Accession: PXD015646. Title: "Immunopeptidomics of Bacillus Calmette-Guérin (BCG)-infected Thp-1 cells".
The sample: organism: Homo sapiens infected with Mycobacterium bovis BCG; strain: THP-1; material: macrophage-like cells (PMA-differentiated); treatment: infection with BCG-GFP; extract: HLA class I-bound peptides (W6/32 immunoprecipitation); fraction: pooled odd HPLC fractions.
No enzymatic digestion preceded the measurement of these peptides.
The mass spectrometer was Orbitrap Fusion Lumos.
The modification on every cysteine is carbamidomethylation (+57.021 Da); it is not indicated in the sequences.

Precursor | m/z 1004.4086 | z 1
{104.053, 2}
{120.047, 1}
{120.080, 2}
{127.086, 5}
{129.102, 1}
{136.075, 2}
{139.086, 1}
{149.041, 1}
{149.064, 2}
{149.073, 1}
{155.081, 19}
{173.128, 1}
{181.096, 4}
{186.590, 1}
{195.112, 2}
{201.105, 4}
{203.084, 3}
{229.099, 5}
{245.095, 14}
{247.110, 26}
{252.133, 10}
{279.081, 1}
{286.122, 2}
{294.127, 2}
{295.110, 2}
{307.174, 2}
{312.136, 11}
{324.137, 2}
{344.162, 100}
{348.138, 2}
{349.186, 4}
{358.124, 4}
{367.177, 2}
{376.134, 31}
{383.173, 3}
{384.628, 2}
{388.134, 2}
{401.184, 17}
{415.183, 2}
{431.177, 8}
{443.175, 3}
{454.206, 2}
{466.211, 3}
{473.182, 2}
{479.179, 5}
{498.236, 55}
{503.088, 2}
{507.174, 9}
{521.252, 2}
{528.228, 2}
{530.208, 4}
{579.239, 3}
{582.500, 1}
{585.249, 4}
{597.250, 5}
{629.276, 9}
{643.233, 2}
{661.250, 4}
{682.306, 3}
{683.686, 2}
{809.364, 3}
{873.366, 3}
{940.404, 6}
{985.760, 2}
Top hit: MPM[Oxidation]MPGPPM
Certainty: more likely than not
Next best: M[Oxidation]PMMPGPPM (less likely)
Same sequence; the site is what is uncertain.
Neutral mass: 1003.401 Da
Peak annotations, assuming the first: 344.162 [y3+], 498.236 [y5+], 376.134 [b3+], 247.110 [y2+], 155.081 [int(PG)], 401.184 [y4+], 245.095 [int(PM[Oxidation])], 312.136 [b3-CH4SO+], 252.133 [int(PGP)], 629.276 [y6+], 507.174 [b4+], 940.404 [p-CH4SO+], 229.099 [b2+], 479.179 [a4+], 127.086 [int(PG-CO)], 597.250 [b6-CH4SO+], 349.186 [int(PGPP)], 530.208 [int(PM[Oxidation]MPG)], 661.250 [b6+], 201.105 [a2+], 873.366 [y8+], 443.175 [b4-CH4SO+], 383.173 [y4-H2O+], 809.364 [y8-CH4SO+], 104.053 [immonium M], 195.112 [int(PP)], 643.233 [b6-H2O+], 348.138 [a3+], 286.122 [int(MPG)], 279.081 [int(M[Oxidation]M)]